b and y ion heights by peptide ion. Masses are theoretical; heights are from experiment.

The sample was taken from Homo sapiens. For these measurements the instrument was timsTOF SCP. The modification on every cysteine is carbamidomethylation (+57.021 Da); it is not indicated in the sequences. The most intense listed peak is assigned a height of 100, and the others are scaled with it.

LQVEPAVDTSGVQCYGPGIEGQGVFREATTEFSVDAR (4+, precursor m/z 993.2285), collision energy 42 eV
242.150 88 b2
341.218 60 b3
460.251 63 y4
470.261 37 b4
547.283 46 y5
638.351 35 b6
694.352 40 y6
737.419 35 b7
823.394 26 y7
842.918 51 y15(2+)
852.446 17 b8
924.442 64 y8
935.458 52 y17(2+)
999.979 100 y18(2+)
1133.559 38 y21(2+)
1162.069 71 y22(2+)
1196.616 20 b12
1437.690 59 b27(2+)

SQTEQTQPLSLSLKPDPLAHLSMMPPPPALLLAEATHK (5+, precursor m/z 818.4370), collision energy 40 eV
385.219 100 y3
446.188 88 b4
574.247 63 b5
585.299 61 y5
656.336 91 y6
675.294 48 b6
727.922 93 y14(2+)
769.420 68 y7
882.504 41 y8
1163.678 60 y11

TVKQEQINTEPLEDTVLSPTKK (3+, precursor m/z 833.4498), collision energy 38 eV
414.235 41 b7(2+)
437.274 100 y8(2+)
471.256 37 b8(2+)
473.308 60 y4
521.780 71 b9(2+)
559.309 77 y10(2+)
560.340 57 y5
586.301 34 b10(2+)
586.320 44 b5
634.828 59 b11(2+)
664.377 98 y12(2+)
673.424 33 y6
714.378 38 b6
772.493 43 y7
827.462 48 b7
873.540 27 y8
892.986 79 y16(2+)
941.505 61 b8
957.015 34 y17(2+)
988.567 37 y9
1013.521 62 b18(2+)
1042.553 6 b9
1085.566 50 y19(2+)

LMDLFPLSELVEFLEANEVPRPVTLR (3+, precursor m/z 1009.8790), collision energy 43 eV
360.159 99 b3
389.251 92 y3
473.243 100 b4
585.372 77 y5
620.311 100 b5
830.448 22 b7
885.481 99 y15(2+)
917.480 42 b8
1056.078 57 y18(2+)
1099.594 49 y19(2+)
1204.663 69 y21(2+)
1278.197 59 y22(2+)